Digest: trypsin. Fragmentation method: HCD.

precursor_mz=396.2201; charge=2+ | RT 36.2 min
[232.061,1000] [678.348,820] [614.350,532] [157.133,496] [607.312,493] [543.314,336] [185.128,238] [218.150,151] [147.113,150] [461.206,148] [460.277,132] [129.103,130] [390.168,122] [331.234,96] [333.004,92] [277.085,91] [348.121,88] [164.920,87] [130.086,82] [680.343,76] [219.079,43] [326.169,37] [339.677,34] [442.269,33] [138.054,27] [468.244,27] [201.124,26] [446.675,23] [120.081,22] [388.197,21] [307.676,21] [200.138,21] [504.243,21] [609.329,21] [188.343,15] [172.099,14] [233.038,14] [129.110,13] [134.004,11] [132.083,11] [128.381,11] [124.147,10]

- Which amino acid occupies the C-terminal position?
  It is lysine (K).

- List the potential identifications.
  LAM[Oxidation]ELAK
Reliability: 99%

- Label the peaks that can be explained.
  129.103 [y1-18] | 130.086 [y1-17] | 147.113 [y1] | 157.133 [a2] | 185.128 [b2] | 200.138 [y2-18] | 201.124 [y2-17] | 218.150 [y2] | 219.079 [AM[Oxidation] internal] | 277.085 [M[Oxidation]E internal] | 307.676 [y6-64(2+)] | 331.234 [y3] | 339.677 [y6(2+)] | 348.121 [AM[Oxidation]E internal] | 390.168 [M[Oxidation]EL internal] | 442.269 [y4-18] | 460.277 [y4] | 461.206 [b4] | 543.314 [y5-64] | 607.312 [y5] | 614.350 [y6-64] | 678.348 [y6]

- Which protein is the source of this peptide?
  Meiosis-specific nuclear structural protein 1 (MNS1, Q8NEH6), residues 93 to 99.

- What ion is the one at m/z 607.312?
  Ion: y5. m/z: 607.312. Corresponds to the last 5 residues (MELAK), charge 1+.

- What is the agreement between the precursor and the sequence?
  From the calculated m/z, 396.2202, an error of -0.3 ppm follows.